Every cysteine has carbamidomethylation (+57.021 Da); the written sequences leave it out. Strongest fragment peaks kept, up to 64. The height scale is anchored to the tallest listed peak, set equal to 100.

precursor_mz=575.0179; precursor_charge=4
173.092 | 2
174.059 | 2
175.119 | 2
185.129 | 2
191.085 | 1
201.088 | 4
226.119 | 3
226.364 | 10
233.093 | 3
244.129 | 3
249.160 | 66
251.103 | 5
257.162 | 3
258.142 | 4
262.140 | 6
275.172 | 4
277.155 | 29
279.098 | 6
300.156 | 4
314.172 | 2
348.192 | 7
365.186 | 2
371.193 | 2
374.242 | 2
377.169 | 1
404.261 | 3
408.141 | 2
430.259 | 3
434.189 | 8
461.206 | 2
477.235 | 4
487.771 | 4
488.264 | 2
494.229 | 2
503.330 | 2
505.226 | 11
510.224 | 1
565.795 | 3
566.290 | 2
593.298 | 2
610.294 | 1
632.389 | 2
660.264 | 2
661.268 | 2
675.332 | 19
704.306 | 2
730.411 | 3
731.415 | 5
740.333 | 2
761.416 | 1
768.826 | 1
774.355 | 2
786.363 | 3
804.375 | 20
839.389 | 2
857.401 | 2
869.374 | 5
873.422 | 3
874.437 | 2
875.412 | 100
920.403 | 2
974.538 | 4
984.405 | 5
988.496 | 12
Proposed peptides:
1) SMHNVTHNLEEDEEEVTKR (confidence 0.90)
Theoretical neutral mass: 2296.0390 Da | Precursor error: +1.5 ppm | Intensity explained: 4% | Cleavages seen: 6 of 18 | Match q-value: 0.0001 | Protein's organism: Homo sapiens
Ions assigned: 175.119 y1, 191.085 a2, 404.261 y3, 461.206 b8++, 503.330 y4, 704.306 b12++, 761.416 y6, 768.826 b13++, 873.422 y7-NH3
Likely co-fragmented peptide: YDEM[Oxidation]VESMK [z=2] - 279.098 b2, 365.186 y3, 408.141 b3, 494.229 y4, 593.298 y5, 740.333 y6, 869.374 y7, 984.405 y8

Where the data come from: Organism(s): Homo sapiens. Pan-14-3-3 antibody immunoprecipitation from 1 mg lysate on protein A/G magnetic beads, on-bead trypsin digestion, C18 desalting; nanoLC C18 50 cm, 68 min gradient, Orbitrap Exploris 480, DDA HCD positive mode. Sample details: strain: MCF7; material: cells; extract: pan-14-3-3 immunoprecipitation. The enzyme used for digestion was trypsin. Spectra from Orbitrap Exploris 480, fragmentation method HCD.